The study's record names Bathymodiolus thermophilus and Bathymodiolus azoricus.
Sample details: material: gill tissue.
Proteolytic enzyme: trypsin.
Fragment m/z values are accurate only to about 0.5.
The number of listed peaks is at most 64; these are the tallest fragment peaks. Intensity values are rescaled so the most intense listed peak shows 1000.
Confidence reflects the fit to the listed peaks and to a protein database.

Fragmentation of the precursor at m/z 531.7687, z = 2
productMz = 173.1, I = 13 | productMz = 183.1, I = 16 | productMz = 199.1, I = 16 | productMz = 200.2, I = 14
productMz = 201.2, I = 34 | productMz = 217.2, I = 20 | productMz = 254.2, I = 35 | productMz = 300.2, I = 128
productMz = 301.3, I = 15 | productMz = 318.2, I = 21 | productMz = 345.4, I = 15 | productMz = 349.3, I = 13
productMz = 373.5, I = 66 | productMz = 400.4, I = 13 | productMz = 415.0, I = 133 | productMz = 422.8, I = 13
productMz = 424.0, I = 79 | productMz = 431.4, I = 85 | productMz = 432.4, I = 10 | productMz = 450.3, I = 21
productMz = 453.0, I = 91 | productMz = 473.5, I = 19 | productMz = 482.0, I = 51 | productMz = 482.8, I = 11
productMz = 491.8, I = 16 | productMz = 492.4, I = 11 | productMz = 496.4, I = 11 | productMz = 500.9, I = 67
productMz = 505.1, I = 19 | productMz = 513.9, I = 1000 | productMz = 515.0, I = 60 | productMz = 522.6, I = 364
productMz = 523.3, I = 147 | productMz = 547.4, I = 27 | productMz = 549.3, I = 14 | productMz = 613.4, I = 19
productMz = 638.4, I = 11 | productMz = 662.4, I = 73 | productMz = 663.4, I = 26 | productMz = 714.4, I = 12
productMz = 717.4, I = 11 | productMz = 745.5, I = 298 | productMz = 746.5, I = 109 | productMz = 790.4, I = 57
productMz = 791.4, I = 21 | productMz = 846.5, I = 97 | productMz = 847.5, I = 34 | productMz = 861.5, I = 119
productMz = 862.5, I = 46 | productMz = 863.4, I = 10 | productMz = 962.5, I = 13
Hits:
* DTTPVVTSDK | high
Mods: none | Calculated mass: 1061.5241 Da | Precursor mass error: -1.1 ppm | Explained intensity: 39% | Bonds covered: 4 of 9 | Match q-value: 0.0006 | Stretches of unproven order: D1-T2, P4-V6, S8-K10
Labelled peaks:
450.3  y4
745.5  y7
373.5  y7²⁺
846.5  y8
424.0  y8²⁺
217.2  b2
318.2  b3
613.4  b6
714.4  b7
415.0  y8-H2O²⁺
300.2  b3-H2O
522.6  precursor-H2O²⁺
746.5  y7 13C
847.5  y8 13C